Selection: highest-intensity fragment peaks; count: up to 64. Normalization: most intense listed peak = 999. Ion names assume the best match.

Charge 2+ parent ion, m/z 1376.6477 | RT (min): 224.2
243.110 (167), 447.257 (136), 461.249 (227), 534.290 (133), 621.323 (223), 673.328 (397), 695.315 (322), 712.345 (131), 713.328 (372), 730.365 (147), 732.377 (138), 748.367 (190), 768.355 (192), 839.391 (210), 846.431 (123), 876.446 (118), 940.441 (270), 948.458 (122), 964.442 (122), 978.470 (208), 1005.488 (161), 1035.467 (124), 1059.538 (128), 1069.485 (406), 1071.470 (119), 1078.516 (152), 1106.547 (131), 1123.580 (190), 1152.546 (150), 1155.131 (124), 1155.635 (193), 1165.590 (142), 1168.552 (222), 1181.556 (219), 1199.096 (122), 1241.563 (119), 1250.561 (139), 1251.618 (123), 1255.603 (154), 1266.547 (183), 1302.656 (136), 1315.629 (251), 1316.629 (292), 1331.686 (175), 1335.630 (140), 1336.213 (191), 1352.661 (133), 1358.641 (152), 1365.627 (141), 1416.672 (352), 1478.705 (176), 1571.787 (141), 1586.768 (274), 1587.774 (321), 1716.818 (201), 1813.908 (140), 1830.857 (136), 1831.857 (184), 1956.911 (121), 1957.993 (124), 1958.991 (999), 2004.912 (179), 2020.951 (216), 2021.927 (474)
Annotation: 447.26 = y4, 748.37 = y7 +GPM[+15.9949], 964.44 = y9 +TD, 1035.47 = y10 +A, 1266.55 = y12 +C[+57.0215]A, 1365.63 = y13 +V, 1478.71 = y14 +L, 2004.91 = b20, 673.33 = y6-H2O, 730.37 = y7-H2O
Possible identities:
#1 NMITGAAQMDGAILVC[+57.0215]AATDGPM[+15.9949]AQTK: 40%
Neutral mass: 2751.281 Da

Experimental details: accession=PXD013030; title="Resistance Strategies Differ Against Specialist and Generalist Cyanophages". Enzyme: trypsin. Spectra from Q Exactive, fragmentation method HCD.